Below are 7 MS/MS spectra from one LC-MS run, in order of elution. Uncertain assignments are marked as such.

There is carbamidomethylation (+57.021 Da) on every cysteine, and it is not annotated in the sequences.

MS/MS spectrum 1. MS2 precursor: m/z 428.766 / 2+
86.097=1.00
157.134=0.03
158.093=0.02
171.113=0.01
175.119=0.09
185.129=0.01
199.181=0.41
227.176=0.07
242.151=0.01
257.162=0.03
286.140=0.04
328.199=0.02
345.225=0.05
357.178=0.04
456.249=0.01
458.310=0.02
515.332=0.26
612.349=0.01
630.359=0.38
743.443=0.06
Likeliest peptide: IIDIVQR, 0.85
Fragment matches: Imm-L/I = 86.097 | a2 = 199.181 | y5 = 630.359 | y4 = 515.332 | y1 = 175.119 | b2 = 227.176 | y6 = 743.443 | y1-17 = 158.093 | y5-18 = 612.349 | internal DIVQ = 456.249

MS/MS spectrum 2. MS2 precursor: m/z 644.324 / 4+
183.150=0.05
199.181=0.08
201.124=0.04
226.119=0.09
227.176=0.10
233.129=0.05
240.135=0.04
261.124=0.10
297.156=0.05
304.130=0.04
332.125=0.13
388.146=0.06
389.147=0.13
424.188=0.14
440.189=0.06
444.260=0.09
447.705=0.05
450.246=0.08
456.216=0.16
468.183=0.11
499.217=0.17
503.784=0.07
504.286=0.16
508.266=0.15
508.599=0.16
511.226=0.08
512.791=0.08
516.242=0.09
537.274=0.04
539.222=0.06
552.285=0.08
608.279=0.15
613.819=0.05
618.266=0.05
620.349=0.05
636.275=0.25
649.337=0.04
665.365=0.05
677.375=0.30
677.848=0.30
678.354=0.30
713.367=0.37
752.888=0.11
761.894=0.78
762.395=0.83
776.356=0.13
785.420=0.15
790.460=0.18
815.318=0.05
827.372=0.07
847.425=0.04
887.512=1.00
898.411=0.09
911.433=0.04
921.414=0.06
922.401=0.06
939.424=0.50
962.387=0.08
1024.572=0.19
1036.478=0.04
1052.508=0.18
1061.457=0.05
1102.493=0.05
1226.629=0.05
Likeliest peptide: unknown

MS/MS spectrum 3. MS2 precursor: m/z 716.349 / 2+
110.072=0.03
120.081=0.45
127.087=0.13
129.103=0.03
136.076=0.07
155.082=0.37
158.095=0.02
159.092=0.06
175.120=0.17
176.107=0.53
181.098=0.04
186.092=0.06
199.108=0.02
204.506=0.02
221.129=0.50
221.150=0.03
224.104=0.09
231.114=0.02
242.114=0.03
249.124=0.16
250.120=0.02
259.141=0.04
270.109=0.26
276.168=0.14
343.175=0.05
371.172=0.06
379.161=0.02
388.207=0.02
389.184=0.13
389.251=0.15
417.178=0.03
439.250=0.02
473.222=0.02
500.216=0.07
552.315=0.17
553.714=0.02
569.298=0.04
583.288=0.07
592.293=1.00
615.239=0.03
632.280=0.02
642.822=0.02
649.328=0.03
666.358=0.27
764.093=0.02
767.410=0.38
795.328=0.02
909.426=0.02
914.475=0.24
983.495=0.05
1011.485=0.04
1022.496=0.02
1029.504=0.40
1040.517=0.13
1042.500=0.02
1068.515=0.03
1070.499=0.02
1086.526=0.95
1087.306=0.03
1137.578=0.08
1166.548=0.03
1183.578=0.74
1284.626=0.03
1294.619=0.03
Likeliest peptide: no confident match

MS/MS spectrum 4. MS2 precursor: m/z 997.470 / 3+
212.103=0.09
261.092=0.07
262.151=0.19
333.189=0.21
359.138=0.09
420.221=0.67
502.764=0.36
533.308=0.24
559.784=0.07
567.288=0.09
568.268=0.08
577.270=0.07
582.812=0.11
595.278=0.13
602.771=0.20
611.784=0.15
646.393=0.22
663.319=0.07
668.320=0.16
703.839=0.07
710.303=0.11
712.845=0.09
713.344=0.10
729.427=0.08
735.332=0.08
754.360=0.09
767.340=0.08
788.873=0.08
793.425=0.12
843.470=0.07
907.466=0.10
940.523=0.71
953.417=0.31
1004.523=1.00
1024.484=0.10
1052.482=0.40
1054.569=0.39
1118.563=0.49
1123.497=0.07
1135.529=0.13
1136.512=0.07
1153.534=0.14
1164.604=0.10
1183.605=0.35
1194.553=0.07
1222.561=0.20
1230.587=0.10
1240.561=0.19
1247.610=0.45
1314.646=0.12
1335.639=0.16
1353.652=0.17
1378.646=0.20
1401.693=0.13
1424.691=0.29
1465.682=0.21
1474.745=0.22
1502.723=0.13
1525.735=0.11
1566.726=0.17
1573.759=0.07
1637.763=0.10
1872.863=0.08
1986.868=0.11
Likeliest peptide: no reliable match

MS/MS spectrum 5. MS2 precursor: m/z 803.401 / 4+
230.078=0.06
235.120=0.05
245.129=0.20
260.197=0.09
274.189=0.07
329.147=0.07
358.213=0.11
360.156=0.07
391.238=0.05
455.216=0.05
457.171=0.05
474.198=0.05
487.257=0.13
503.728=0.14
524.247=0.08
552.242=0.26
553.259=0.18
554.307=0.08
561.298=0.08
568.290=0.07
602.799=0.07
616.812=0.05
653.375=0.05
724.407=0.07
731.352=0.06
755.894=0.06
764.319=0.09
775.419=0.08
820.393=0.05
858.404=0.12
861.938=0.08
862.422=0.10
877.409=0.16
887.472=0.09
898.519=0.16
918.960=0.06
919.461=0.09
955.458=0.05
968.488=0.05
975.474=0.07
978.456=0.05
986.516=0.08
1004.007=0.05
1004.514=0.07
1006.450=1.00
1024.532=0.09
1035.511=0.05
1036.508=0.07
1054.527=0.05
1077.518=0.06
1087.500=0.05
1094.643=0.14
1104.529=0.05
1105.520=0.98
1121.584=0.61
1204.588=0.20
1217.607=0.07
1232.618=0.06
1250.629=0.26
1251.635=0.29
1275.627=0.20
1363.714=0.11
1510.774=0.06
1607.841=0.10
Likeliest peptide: no reliable match

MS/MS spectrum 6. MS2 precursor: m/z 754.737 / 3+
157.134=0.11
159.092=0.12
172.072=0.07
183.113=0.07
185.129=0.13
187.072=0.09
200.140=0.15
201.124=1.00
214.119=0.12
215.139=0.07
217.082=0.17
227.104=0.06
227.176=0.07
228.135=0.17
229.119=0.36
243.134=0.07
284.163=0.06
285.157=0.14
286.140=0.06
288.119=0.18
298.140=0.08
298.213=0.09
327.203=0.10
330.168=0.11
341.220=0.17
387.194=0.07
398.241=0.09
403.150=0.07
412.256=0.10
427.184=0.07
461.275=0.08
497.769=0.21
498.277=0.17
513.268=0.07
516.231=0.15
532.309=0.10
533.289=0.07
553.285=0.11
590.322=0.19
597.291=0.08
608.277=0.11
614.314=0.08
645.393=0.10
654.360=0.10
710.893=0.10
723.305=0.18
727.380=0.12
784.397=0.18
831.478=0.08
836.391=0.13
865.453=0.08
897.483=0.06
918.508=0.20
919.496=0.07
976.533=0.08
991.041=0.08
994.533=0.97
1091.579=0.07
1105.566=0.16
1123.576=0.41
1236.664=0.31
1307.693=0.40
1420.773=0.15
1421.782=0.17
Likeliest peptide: no peptide assigned

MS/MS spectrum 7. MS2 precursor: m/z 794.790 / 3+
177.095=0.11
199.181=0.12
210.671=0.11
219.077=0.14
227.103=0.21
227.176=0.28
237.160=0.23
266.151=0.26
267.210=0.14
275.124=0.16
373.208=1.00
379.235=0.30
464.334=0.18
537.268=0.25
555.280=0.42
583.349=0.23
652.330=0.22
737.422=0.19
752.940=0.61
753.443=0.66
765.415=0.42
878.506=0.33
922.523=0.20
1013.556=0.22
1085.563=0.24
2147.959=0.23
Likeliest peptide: unassigned

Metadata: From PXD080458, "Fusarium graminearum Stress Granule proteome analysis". Organism(s): Fusarium graminearum. Cleavage enzyme: trypsin. Instrument of acquisition: Q Exactive.